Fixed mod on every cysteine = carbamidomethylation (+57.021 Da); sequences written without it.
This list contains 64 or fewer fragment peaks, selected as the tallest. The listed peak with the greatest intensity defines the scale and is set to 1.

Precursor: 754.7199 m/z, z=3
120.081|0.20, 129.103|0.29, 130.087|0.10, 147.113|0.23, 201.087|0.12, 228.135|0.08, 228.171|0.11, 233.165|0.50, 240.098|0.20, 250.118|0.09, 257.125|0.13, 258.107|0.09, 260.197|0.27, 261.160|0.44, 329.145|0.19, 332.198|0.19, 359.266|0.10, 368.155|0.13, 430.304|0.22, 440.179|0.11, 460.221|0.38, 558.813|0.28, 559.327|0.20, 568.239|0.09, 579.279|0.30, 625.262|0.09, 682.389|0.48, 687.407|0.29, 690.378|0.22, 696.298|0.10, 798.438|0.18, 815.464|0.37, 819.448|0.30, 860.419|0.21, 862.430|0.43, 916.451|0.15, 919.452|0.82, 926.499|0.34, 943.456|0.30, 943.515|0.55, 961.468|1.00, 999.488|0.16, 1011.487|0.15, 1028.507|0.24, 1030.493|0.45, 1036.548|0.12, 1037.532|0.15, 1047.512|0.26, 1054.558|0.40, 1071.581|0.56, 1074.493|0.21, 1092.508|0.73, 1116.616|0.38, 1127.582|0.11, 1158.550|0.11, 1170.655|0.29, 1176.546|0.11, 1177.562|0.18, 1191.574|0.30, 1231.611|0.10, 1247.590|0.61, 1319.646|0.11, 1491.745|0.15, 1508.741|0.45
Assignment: VKIEEM[Oxidation]NTMVQQQQEAVIK
Assignment confidence: 99%
Molecular formula: C95H164N26O33S2; Intensity explained: 47%; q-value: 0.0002; Taxon: Trichoplusia ni; Neutral mass: 2261.138 Da
Fragment assignments:
120.081|0.20 unknown, 129.103|0.29 y1-H2O, 130.087|0.10 y1-NH3, 147.113|0.23 y1, 201.087|0.12 unknown, 228.135|0.08 unknown, 228.171|0.11 b2, 233.165|0.50 unknown, 240.098|0.20 unknown, 250.118|0.09 unknown, 257.125|0.13 unknown, 258.107|0.09 unknown, 260.197|0.27 y2, 261.160|0.44 unknown, 329.145|0.19 internal QEA, 332.198|0.19 unknown, 359.266|0.10 y3, 368.155|0.13 unknown, 430.304|0.22 y4, 440.179|0.11 unknown, 460.221|0.38 internal TMVQ, 558.813|0.28 unknown, 559.327|0.20 unknown, 568.239|0.09 unknown, 579.279|0.30 unknown, 625.262|0.09 unknown, 682.389|0.48 unknown, 687.407|0.29 y6, 690.378|0.22 unknown, 696.298|0.10 unknown, 798.438|0.18 y7-NH3, 815.464|0.37 y7, 819.448|0.30 unknown, 860.419|0.21 b7, 862.430|0.43 unknown, 916.451|0.15 unknown, 919.452|0.82 unknown, 926.499|0.34 y8-NH3, 943.456|0.30 b8-H2O, 943.515|0.55 y8, 961.468|1.00 b8, 999.488|0.16 unknown, 1011.487|0.15 unknown, 1028.507|0.24 b9-CH4SO, 1030.493|0.45 unknown, 1036.548|0.12 unknown, 1037.532|0.15 unknown, 1047.512|0.26 unknown, 1054.558|0.40 y9-NH3, 1071.581|0.56 y9, 1074.493|0.21 b9-H2O, 1092.508|0.73 b9, 1116.616|0.38 unknown, 1127.582|0.11 b10-CH4SO, 1158.550|0.11 unknown, 1170.655|0.29 y10, 1176.546|0.11 unknown, 1177.562|0.18 unknown, 1191.574|0.30 b10, 1231.611|0.10 unknown, 1247.590|0.61 unknown, 1319.646|0.11 b11, 1491.745|0.15 unknown, 1508.741|0.45 unknown

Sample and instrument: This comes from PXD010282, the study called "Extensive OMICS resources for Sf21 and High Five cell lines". Species in the dataset: Spodoptera frugiperda and Trichoplusia ni. The sample: strain: High Five; material: cells; extract: tryptic peptides, high pH reversed-phase prefractionated; method: MaxQuant Andromeda peak list, HCD FTMS. Cleaved with trypsin. Processing: isotope clusters collapsed and converted to charge 1; other peaks left as measured.